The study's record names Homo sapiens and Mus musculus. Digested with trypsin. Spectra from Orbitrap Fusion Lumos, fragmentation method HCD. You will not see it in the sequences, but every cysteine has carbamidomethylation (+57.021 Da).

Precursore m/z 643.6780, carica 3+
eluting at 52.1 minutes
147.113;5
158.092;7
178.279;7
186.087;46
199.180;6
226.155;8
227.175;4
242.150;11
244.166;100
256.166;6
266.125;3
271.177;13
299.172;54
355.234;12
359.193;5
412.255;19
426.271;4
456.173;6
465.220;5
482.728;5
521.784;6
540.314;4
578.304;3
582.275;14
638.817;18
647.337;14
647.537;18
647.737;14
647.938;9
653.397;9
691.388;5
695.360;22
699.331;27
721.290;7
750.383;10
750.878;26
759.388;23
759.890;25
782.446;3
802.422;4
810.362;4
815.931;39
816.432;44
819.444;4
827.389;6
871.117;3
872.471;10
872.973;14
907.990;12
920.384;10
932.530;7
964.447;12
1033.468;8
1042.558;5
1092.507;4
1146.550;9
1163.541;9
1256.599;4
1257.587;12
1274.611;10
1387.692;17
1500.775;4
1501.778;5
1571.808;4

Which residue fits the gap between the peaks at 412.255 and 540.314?
Observed 128.059, residue mass 128.059, matched to glutamine (Q).

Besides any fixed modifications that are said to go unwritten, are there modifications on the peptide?
Yes (carbamylation on the N-terminus).

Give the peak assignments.
ion	m/z
y1	147.113
y2	244.166
y3	359.193
y6	699.331
y7	827.389
y8	964.447
y8++	482.728
y9	1092.507
y10	1163.541
y10++	582.275
y11++	638.817
y12++	695.360
y13++	759.388
y14++	815.931
y15++	872.471
y16++	907.990
b2	186.087
b3	299.172
b4	412.255
b5	540.314
b6	653.397
y2-H2O	226.155
y7-NH3	810.362
y13-H2O++	750.383
y13-NH3++	750.878
a2	158.092
a3	271.177
LL-CO internal	199.180
LL internal	227.175
LQ internal	242.150
QH internal	266.125
LLQ internal	355.234
ALLQ internal	426.271
PQDD internal	456.173
AQHQ internal	465.220
y13++ 13C	759.890
y14++ 13C	816.432
y15++ 13C	872.973

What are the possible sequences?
{"[+43.0058]-AALLQLLAQHQPQDDPK": 0.90}